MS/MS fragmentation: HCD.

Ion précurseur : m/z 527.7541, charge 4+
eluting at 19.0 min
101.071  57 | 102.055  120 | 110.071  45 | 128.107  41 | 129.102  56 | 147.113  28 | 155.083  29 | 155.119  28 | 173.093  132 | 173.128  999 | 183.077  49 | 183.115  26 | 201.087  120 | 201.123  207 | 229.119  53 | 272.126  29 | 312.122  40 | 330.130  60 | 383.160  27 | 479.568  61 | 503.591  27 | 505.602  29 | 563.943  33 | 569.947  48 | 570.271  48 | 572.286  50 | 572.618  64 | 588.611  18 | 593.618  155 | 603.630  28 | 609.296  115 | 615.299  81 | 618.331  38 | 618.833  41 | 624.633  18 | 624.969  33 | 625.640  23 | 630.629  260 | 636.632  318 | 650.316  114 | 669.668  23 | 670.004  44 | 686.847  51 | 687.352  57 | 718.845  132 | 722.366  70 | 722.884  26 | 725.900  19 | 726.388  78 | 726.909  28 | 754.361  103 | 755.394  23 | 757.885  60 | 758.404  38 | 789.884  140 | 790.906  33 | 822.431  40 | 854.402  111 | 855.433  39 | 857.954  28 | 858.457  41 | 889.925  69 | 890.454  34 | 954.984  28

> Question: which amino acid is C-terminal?
Tyrosine, Y.

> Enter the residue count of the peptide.
Residues: 18.

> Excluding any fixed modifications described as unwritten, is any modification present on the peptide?
Yes, as follows: oxidation on M17.

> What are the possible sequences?
TVEAEAAHGTVTRHYRM(+15.99)Y
Confidence in the match: 99%

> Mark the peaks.
650.316 [y10++], 718.845 [y11++], 479.568 [y11+++], 754.361 [y12++], 789.884 [y13++], 854.402 [y14++], 569.947 [y14+++], 889.925 [y15++], 593.618 [y15+++], 636.632 [y16+++], 201.123 [b2], 890.454 [b16++], 686.847 [y11-CH4SO++], 722.366 [y12-CH4SO++], 757.885 [y13-CH4SO++], 183.115 [b2-H2O], 173.128 [a2], 173.093 [int(EA-CO)], 183.077 [int(EA-H2O)], 201.087 [int(EA)], 229.119 [int(VE)], 272.126 [int(AEA)], 330.130 [int(EAE)], 102.055 [imm E], 110.071 [imm H], 687.352 [y11-CH4SO++ iso1]